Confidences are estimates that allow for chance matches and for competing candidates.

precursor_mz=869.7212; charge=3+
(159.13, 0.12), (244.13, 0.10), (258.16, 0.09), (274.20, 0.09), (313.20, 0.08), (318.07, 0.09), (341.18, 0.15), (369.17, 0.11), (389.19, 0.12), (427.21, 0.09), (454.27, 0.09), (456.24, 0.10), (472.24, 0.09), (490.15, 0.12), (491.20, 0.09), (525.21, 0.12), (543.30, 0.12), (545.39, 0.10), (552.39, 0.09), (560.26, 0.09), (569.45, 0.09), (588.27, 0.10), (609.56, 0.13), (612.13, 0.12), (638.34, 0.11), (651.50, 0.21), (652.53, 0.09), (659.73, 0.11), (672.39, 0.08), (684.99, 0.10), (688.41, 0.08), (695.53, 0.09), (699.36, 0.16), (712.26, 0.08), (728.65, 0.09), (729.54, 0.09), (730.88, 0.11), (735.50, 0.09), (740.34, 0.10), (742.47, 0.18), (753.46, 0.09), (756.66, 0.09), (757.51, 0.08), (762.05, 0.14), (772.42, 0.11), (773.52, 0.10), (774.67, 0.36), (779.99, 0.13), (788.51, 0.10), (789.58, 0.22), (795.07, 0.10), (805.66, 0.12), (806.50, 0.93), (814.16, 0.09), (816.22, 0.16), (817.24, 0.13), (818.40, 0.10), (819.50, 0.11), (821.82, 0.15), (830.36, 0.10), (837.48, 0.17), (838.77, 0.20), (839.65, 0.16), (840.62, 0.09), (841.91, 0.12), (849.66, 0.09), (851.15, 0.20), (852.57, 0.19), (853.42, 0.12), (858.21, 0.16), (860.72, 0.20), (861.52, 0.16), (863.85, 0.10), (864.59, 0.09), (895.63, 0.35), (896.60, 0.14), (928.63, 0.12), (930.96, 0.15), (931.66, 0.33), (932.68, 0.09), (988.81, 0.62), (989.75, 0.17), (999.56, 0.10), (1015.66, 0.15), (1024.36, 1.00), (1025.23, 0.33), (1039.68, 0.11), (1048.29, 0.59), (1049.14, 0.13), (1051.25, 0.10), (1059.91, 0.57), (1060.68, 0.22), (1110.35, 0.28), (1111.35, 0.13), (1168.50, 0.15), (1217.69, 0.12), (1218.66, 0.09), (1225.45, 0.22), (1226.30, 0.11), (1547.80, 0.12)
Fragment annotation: y19++ (1024.36), y18++ (988.81), y20++ (1059.91), y14++ (774.67), y16++ (895.63), y21++ (1110.35), y23++ (1225.45), y6 (651.50), y11 (1217.69), b4 (389.19), b2 (159.13), b6-H2O (543.30), y8 (928.63), y14 (1547.80), y11 13C (1218.66), y6 13C (652.53), b3 (274.20)
Candidate peptides:
1) ASDDTAADALETNDSSDNYGPRPPK (0.99)
Molecular formula: C106H163N31O46
Matched intensity: 28%
Bonds covered: 11 of 24
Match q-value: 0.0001
Protein's organism: Toxoplasma gondii
Order not shown by the fragments: A1-S2, D8-A9, L10-E11, T12-D14, S15-D17, N18-Y19, G20-K25

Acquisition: The origin of the sample is Toxoplasma gondii. Protein digestion was performed with trypsin. Mass spectrometer used: Orbitrap Eclipse. Fragment m/z values are accurate only to about 0.5.